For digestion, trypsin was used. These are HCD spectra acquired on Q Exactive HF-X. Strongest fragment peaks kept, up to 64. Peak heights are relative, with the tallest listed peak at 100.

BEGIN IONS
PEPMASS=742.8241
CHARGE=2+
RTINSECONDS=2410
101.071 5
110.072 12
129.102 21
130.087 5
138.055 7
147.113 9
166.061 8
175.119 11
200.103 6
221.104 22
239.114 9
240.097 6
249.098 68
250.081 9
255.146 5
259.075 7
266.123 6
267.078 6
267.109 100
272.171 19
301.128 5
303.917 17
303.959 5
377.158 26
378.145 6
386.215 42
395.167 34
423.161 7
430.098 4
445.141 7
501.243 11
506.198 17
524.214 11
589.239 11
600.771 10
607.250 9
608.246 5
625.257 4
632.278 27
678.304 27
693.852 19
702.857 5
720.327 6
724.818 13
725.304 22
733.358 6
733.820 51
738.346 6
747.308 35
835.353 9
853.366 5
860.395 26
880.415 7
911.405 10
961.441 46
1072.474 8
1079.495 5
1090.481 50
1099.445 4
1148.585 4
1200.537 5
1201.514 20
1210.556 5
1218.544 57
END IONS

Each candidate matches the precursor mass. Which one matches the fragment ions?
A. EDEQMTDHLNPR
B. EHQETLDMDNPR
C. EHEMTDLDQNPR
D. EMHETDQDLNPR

Best fit: B

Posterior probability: 99%
Matched peaks: 101.071 = imm(Q); 110.072 = imm(H); 175.119 = y1; 239.114 = a2; 249.098 = b2-H2O; 255.146 = y2-NH3; 266.123 = int HQ; 267.109 = b2; 272.171 = y2; 377.158 = b3-H2O; 378.145 = b3-NH3; 386.215 = y3; 395.167 = b3; 501.243 = y4; 506.198 = b4-H2O; 524.214 = b4; 600.771 = y10-H2O++; 607.250 = b10++; 625.257 = b5; 632.278 = y5; 678.304 = y11++; 720.327 = b6-H2O; 733.820 = parent-H2O++; 738.346 = b6; 747.308 = y6; 835.353 = b7-H2O; 853.366 = b7; 860.395 = y7; 961.441 = y8; 1072.474 = y9-H2O; 1090.481 = y9; 1099.445 = b9; 1200.537 = y10-H2O; 1201.514 = y10-NH3; 1218.544 = y10